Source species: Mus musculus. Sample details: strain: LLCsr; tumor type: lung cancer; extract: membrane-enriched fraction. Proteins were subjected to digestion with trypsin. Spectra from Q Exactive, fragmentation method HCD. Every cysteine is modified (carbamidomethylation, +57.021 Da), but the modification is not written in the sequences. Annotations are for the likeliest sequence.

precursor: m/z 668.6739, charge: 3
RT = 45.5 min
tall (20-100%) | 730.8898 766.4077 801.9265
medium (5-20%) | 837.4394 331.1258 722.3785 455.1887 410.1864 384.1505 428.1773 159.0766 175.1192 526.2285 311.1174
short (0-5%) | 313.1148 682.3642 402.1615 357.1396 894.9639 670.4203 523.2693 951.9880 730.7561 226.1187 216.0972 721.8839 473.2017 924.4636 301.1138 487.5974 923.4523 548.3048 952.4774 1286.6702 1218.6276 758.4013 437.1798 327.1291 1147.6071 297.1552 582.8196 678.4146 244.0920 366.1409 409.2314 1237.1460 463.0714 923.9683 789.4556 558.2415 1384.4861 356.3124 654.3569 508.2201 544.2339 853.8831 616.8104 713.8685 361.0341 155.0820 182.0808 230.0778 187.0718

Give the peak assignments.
{"y1 +R": 175.1192, "y5": 678.4146, "y10^2+": 582.8196, "y13^2+ +GAA": 682.3642, "y14^2+ +P": 730.8898, "y15^2+ +A": 766.4077, "y16^2+ +A": 801.9265, "y17^2+ +A": 837.4394, "y18^2+ +D": 894.9639, "y20^2+ +GG": 951.9880, "b2 +TG": 159.0766, "b3 +G": 216.0972, "b4 +D": 331.1258, "b5 +A": 402.1615, "b6 +A": 473.2017, "b7 +A": 544.2339, "y4-NH3": 548.3048, "y6-H2O": 789.4556, "y10-NH3": 1147.6071, "y11-NH3": 1218.6276, "y14-H2O^2+": 721.8839, "y14-NH3^2+": 722.3785, "b4-H2O": 313.1148, "b5-H2O": 384.1505, "b6-H2O": 455.1887, "b7-H2O": 526.2285, "internal-PG": 155.0820, "internal-DA": 187.0718, "internal-APG": 226.1187, "internal-GGD": 230.0778, "internal-GDA": 244.0920, "internal-AAPG": 297.1552, "internal-GGDA": 301.1138}

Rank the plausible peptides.
TGGDAAAPGAAGTQAELPHRR
Estimated confidence: near certain, 99%
Not ruled out: none

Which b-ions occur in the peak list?
b2, b3, b4, b5, b6 and b7.